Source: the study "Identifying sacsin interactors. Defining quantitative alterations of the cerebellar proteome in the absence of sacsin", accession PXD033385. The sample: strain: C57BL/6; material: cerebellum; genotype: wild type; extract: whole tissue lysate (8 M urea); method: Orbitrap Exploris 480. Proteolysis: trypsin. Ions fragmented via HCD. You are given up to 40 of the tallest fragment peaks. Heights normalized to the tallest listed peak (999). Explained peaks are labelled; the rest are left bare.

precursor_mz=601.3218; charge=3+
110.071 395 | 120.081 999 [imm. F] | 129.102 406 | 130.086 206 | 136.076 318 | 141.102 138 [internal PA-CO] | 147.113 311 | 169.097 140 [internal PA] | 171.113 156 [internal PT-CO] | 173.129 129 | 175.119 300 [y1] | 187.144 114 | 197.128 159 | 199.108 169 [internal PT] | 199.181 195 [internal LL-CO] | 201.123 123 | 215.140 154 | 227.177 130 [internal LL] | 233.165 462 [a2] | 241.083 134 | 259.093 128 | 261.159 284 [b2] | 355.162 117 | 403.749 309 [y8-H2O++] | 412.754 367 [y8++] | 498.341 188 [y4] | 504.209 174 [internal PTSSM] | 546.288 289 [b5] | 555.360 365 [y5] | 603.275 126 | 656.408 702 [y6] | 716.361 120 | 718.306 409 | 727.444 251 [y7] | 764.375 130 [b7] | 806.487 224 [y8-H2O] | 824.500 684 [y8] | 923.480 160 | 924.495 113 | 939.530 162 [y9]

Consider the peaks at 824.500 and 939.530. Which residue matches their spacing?
The gap amounts to 115.030; the matching residue is aspartate (D) at residue mass 115.027.

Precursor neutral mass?
The value is 1800.944 Da, the product of (m/z − 1.00728) and 3.

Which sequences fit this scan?
LFPTSSMVDPATGPLLR
Match confidence: 99%

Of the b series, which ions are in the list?
b2, b5 and b7.